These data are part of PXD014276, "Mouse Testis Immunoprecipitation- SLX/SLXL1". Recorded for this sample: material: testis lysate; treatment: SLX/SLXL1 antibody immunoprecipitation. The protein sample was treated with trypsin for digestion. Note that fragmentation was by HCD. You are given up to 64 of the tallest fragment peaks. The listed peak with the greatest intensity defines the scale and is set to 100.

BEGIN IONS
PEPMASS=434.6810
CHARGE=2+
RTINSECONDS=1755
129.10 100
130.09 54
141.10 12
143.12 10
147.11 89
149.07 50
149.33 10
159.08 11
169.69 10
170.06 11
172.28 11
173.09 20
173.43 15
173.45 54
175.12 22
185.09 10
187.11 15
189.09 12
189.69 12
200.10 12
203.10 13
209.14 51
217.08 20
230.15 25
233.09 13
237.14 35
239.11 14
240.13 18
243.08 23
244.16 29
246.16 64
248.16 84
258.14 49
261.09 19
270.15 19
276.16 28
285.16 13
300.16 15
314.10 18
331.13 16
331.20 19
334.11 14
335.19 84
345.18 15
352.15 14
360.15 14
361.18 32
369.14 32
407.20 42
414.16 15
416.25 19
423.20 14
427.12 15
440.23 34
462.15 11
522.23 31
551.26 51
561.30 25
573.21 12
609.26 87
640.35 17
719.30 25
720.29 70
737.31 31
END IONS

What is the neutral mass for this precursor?
867.347 Da, which is the difference m/z − 1.00728 multiplied by 2.

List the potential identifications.
- MQSDMEK: confident, 99%

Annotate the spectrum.
- y1-H2O+, 129.10
- y1-NH3+, 130.09
- y1+, 147.11
- b2-NH3+, 243.08
- y2-H2O+, 258.14
- y2+, 276.16
- int QSD, 331.13
- int SDM, 334.11
- y6-H2O++, 360.15
- y3+, 407.20
- y4+, 522.23
- y5+, 609.26
- y6-H2O+, 719.30
- y6-NH3+, 720.29
- y6+, 737.31

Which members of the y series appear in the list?
y1, y2, y3, y4, y5 and y6.